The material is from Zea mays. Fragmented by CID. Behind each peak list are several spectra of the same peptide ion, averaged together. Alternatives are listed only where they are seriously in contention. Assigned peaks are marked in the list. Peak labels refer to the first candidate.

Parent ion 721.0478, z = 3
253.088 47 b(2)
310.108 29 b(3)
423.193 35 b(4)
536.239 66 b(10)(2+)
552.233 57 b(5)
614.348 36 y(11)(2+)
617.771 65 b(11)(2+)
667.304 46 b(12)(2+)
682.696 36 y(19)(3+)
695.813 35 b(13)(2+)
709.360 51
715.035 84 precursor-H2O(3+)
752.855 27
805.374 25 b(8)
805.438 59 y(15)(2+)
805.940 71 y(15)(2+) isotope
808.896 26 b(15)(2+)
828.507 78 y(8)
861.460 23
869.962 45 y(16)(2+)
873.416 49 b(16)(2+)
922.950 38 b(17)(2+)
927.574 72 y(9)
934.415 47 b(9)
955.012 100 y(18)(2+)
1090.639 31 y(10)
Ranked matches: {"DHGIEPGVEHYVGIIEVLGK": "99%"}
PTMs: none | Calculated mass: 2160.1215 Da | Explained intensity: 92% | Backbone bonds with an ion: 14 of 19